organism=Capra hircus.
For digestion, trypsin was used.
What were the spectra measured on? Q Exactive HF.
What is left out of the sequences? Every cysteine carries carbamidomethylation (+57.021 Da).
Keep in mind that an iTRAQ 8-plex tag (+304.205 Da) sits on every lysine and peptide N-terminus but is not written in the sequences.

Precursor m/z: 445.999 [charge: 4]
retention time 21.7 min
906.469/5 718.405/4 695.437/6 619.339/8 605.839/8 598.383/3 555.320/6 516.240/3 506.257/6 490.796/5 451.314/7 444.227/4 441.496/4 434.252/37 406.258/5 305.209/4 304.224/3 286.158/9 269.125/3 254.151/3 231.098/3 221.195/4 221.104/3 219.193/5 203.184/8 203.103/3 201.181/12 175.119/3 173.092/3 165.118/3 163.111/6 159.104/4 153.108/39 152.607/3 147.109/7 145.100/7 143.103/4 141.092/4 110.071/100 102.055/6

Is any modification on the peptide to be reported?
Negative.

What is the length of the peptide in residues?
9 residues in total.

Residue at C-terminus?
Lysine (K)

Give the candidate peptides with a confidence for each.
#1 EHTEERPFK	99%

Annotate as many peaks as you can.
451.314 -> y1+; 598.383 -> y2+; 695.437 -> y3+; 490.796 -> y5++; 555.320 -> y6++; 605.839 -> y7++; 434.252 -> b1+; 286.158 -> b2++; 444.227 -> b8+++; 406.258 -> a1+; 441.496 -> precursor-H2O++++; 203.103 -> TE-CO internal; 231.098 -> TE internal; 516.240 -> TEER internal; 102.055 -> imm E; 110.071 -> imm H; 305.209 -> intact tag

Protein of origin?
Serpin B6 (LOC102178679, A0A452ELU5), residues 181 to 189.

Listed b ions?
b1, b2 and b8.